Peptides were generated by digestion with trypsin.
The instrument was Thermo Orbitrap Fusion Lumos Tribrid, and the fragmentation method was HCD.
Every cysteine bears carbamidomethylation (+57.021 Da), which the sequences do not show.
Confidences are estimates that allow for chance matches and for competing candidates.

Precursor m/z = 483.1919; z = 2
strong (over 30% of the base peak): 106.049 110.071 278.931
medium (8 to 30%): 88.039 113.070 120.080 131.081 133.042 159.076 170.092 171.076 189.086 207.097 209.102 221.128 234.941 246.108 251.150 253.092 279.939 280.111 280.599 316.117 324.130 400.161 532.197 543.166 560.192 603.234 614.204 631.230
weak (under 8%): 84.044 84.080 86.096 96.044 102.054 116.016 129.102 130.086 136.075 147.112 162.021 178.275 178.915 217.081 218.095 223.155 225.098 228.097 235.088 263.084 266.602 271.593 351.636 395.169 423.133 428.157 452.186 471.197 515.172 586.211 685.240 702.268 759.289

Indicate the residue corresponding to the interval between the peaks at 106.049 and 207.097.
Difference 101.048, in line with threonine (T) (residue mass 101.048).

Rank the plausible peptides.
{"CFDHAAGTS": 0.99}

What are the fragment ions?
y1 106.049 | imm H 110.071 | a2 280.111 | b4 560.192 | a1 133.042 | b4^2 280.599 | a4 532.197 | int. DH 253.092 | b5 631.230 | imm F 120.080 | a5 603.234 | int. DHA 324.130 | y2 207.097 | y2-18 189.086 | b5^2 316.117 | int. HA 209.102 | y3-18 246.108 | int. GT 159.076 | y1-18 88.039 | int. GT-28 131.081 | int. FDH 400.161 | int. DH-28 225.098 | b3 423.133 | b6 702.268 | int. FDHA 471.197 | int. DHAA 395.169 | b7 759.289 | b6^2 351.636 | b4-18^2 271.593

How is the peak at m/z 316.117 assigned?
m/z 316.117 corresponds to b5^2, i.e. the first 5 residues (CFDHA), charge 2+.

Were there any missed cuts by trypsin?
No, none.

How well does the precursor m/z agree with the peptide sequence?
Calculated m/z: 483.1927; error: -1.7 ppm.